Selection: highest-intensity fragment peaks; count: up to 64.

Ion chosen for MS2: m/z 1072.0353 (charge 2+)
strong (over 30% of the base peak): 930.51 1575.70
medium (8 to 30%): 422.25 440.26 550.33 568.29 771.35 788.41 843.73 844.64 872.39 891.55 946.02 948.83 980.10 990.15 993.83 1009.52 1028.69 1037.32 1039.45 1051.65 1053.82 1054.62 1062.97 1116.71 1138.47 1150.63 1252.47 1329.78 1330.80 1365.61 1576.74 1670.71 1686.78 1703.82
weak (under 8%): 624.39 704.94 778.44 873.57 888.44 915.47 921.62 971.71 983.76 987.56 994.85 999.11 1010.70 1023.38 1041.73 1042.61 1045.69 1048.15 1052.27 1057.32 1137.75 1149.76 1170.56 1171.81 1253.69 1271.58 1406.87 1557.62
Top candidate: SPVGVQPILNEHTFCVGMSK
Conf.: very strong, 99%
Mods: none
Calculated mass: 2142.0602 Da
Mass error: -1.9 ppm
Share of listed intensity explained: 56%
Bonds covered: 13 of 19
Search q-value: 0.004
Protein's organism: Homo sapiens
Precursor neutral mass: 2142.056 Da
Residues the ladder does not order: G4-V5, P7-I8, C15-S19
Fragment assignments: 422.25 [b(5)-H2O or y(4)], 440.26 [b(5)], 550.33 [b(6)-H2O], 568.29 [b(6)], 624.39 [y(6)], 771.35 [y(7)], 778.44 [b(8)], 788.41 [y(14)++], 872.39 [y(8)], 891.55 [b(9)], 921.62 [y(17)-H2O++], 930.51 [y(17)++], 980.10 [y(18)++], 987.56 [b(10)-H2O], 999.11 [b(19)++], 1009.52 [y(9)], 1010.70 [y(9) 13C], 1028.69 [y(19)++], 1062.97 [parent-H2O++], 1138.47 [y(10)], 1252.47 [y(11)], 1271.58 [b(12)], 1365.61 [y(12)], 1557.62 [y(14)-H2O], 1575.70 [y(14)], 1576.74 [y(14) 13C], 1686.78 [y(15)-NH3], 1703.82 [y(15)]

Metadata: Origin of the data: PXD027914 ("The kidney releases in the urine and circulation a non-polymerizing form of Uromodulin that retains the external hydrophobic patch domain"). Taxon: Homo sapiens. Sample details: method: Orbitrap Fusion Lumos, trypsin digest, CID. Enzymatic digestion was performed using trypsin. Method used for fragmentation: CID. Low-resolution MS/MS; allow 0.5 m/z on fragment masses.